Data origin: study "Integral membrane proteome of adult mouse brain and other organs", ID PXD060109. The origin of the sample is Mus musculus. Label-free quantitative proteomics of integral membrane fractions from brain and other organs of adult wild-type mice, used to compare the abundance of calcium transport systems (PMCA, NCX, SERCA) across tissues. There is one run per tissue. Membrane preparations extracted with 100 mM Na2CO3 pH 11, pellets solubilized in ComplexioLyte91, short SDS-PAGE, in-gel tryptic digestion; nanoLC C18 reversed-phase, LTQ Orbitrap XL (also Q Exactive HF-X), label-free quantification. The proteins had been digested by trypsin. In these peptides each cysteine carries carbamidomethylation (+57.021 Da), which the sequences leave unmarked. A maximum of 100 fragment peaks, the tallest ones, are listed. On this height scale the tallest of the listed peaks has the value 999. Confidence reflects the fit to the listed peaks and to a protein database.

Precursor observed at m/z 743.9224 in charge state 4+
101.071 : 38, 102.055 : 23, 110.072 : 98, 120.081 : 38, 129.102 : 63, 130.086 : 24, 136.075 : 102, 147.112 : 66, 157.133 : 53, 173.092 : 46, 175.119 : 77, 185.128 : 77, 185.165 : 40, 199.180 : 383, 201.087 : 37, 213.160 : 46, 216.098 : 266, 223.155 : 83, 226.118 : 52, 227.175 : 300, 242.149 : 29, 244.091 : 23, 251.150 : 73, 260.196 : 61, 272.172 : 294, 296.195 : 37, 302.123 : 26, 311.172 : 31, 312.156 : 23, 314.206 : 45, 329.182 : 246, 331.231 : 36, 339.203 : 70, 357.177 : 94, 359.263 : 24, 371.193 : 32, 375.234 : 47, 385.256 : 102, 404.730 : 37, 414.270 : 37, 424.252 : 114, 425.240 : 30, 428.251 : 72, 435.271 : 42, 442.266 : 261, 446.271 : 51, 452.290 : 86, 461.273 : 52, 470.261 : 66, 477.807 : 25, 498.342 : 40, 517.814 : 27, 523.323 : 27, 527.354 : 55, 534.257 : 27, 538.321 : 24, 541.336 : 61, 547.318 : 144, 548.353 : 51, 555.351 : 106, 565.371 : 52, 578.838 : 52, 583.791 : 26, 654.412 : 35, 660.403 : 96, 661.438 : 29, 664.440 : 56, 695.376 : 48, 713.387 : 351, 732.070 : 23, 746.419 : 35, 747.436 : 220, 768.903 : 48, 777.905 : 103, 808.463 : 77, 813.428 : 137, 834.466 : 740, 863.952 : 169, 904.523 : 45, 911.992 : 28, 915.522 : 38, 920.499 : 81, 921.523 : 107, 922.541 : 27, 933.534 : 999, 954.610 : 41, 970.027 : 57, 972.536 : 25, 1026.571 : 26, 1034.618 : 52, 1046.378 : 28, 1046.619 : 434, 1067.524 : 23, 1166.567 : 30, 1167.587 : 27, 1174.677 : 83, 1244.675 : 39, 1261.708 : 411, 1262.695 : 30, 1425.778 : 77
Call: IAEGVPQLLIVLTAEPSGDDVRGPSVVLK
Confidence in the match: firm, 99%
Mods: none
Monoisotopic mass: 2971.6594 Da
Share of listed intensity explained: 24%
Organism: Mus musculus
Measured neutral mass: 2971.660 Da
Order not shown by the fragments: I1-A2, E3-G4, P6-Q7, P16-D20, V21-V26
Peak assignments:
immonium Q	101.071
immonium E	102.055
y1-18	129.102
y1-17	130.086
y1	147.112
a2	157.133
b2	185.128
y2	260.196
internal PQL	339.203
internal AEGV	357.177
y3	359.263
b4	371.193
internal PQLL	452.290
b5	470.261
y9(2+)	477.807
y5-18	527.354
internal PQLLI	565.371
internal PQLLIV	664.440
b7	695.376
y14(2+)	713.387
y15-18(2+)	768.903
y15(2+)	777.905
b8	808.463
y16(2+)	813.428
y17(2+)	863.952
b9-17	904.523
y18-17(2+)	911.992
y18(2+)	920.499
y9	954.610
y19(2+)	970.027
y20(2+)	1026.571
b10	1034.618
y14	1425.778
Likely co-fragmented peptide: LISQIVSSITASLR, 2+, precursor 744.44. Ions: y1 175.119, b2 227.175, b3 314.206, y3 375.234, b4 442.266, y4 446.271, y5 547.318, b5 555.351, y6 660.403, y7 747.436, y8 834.466, y9 933.534, y10 1046.619, y11 1174.677, y12 1261.708